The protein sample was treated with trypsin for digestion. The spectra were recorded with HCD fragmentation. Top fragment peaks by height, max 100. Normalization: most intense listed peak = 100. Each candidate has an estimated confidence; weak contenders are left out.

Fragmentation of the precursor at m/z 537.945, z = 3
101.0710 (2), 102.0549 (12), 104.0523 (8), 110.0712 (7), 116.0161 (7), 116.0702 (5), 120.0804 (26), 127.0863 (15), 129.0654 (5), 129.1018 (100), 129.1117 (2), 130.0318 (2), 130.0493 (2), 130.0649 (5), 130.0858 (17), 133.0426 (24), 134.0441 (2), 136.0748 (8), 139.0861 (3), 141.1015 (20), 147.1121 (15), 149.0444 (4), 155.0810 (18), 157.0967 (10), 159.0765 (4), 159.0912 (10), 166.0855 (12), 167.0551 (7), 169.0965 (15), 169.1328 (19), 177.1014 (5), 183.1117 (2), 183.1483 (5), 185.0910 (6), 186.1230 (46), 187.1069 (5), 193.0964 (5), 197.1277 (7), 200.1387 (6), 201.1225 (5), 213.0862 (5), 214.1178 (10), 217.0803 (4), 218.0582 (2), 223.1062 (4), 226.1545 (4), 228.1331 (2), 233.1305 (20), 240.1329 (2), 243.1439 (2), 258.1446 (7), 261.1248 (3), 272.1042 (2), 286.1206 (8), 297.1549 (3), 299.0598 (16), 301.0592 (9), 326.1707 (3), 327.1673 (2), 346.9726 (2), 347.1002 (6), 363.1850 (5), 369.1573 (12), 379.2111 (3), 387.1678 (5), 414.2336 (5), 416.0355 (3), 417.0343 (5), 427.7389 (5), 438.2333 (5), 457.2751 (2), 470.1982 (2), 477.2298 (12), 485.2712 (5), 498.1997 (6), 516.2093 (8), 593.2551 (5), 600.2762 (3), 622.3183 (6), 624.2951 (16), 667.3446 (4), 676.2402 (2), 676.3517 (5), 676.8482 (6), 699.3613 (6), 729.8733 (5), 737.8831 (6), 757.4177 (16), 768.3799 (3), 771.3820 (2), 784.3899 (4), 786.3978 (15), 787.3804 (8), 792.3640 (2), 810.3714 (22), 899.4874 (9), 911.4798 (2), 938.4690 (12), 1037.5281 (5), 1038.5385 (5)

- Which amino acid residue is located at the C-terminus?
  K = lysine.

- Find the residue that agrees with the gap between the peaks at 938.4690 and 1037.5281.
  They sit 99.0591 apart, and that matches valine (V) (residue mass 99.0684).

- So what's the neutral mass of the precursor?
  Neutral mass = 3 × (m/z − 1.00728) = 1610.813 Da.

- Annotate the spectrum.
  147.1121 is y1, 363.1850 is y3, 477.2298 is y4, 624.2951 is y5, 810.3714 is y6, 938.4690 is y7, 1037.5281 is y8, 676.3517 is y11^2, 261.1248 is b2, 129.1018 is y1-H2O, 130.0858 is y1-NH3, 258.1446 is y2-H2O, 130.0649 is y2-NH3^2, 792.3640 is y6-H2O, 667.3446 is y11-H2O^2, 197.1277 is b2-CH4SO, 326.1707 is b3-CH4SO, 233.1305 is a2, 414.2336 is internal-EGKV, 102.0549 is imm(E), 104.0523 is imm(M), 120.0804 is imm(F), 159.0912 is imm(W), 676.8482 is y11^2+i, 1038.5385 is y8+i

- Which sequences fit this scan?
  {"M[Oxidation]LEGKVKWFNSEK": "near certain"}

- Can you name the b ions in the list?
  b2.

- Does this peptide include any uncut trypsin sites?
  2 in total, after K5 and K7.

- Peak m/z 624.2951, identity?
  Peak at m/z 624.2951, assigned y5: the last 5 residues (FNSEK), charge 1+.

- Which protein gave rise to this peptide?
  Cold shock protein CspB (cspB, P32081), residues 1 to 13.